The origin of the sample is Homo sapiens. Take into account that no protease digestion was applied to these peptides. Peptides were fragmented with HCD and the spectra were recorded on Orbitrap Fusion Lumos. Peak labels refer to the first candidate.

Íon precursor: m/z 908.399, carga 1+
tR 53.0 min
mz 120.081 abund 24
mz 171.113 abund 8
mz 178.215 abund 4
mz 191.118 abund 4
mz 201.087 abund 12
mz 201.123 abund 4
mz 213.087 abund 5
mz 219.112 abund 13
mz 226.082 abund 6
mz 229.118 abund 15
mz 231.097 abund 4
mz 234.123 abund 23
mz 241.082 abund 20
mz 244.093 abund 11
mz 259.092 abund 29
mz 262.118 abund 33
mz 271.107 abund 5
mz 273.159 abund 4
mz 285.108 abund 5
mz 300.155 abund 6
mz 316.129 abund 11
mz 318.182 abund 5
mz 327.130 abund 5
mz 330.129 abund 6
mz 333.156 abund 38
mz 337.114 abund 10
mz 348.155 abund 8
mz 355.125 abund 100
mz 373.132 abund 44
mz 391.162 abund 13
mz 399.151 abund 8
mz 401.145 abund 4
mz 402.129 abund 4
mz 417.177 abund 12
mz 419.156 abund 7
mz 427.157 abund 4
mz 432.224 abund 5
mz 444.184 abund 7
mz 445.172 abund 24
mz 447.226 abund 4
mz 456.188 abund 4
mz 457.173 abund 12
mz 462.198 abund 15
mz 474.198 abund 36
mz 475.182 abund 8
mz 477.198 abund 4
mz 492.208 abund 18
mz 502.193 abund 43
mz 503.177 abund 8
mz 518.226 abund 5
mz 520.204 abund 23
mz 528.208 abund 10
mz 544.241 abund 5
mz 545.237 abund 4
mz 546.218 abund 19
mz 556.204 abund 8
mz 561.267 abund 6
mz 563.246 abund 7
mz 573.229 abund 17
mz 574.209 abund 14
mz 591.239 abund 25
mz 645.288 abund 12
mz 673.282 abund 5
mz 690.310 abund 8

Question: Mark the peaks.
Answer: 259.092 b2, 373.132 b3, 520.204 b4, 591.239 b5, 690.310 b6, 201.087 y2-H2O, 300.155 y3-H2O, 502.193 b4-H2O, 503.177 b4-NH3, 573.229 b5-H2O, 574.209 b5-NH3, 673.282 b6-NH3, 231.097 a2, 492.208 a4, 563.246 a5, 318.182 FAV internal, 333.156 NFA internal, 391.162 ENF internal, 432.224 NFAV internal, 447.226 FAVE internal, 462.198 ENFA internal, 120.081 imm(F)

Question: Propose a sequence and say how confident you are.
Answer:
* EENFAVEA 98%

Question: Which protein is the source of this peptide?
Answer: Vimentin (VIM, P08670), residues 348 to 355.

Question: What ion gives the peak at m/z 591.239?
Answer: m/z 591.239 corresponds to b5, i.e. the first 5 residues (EENFA), charge 1+.

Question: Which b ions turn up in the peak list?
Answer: b2, b3, b4, b5 and b6.